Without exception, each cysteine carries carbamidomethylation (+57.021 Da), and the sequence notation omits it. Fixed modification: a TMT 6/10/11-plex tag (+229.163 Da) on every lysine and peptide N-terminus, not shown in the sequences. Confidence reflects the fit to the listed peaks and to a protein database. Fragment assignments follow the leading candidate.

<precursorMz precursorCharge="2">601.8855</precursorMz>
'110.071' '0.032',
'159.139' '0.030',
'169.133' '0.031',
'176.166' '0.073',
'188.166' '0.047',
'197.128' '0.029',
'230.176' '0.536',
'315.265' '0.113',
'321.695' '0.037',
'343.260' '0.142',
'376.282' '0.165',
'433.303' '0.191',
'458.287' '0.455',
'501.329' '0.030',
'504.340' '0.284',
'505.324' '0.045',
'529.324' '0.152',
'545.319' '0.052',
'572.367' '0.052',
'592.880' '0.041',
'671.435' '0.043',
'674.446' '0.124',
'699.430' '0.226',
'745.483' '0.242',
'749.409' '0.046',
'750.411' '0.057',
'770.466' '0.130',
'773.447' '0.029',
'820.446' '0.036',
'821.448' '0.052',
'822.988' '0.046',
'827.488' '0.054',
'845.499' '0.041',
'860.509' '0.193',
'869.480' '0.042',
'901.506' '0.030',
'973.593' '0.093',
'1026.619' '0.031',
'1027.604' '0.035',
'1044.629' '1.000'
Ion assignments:
458.29: b2
504.34: y3
745.48: y6
699.43: b5
860.51: y7
433.30: y2
376.28: y1
529.32: b3
343.26: b1
770.47: b6
674.45: y5
315.27: a1
827.49: b7
671.44: a5
592.88: parent-H2O++
501.33: a3
Call: LDAAVAGK
Chance of being right: 0.99
Calculated monoisotopic mass: 1201.7436 Da
Explained intensity: 51%
Source protein: Elongation factor Ts (tsf, P0A6P3)
Residues: 97-104
Organism: Escherichia coli
Precursor neutral mass: 1201.756 Da
Order taken from the database: A4-V5

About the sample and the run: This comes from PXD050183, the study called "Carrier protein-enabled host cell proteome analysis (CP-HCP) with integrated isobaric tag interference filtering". Source species: Escherichia coli. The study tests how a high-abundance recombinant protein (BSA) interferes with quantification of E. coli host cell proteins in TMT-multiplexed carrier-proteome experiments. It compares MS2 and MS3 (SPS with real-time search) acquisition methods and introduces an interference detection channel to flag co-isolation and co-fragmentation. The sample: strain: DH5-alpha; material: cell lysate digest; medium: LB broth. Proteins were digested with trypsin. Run on Orbitrap Fusion, fragmented with HCD.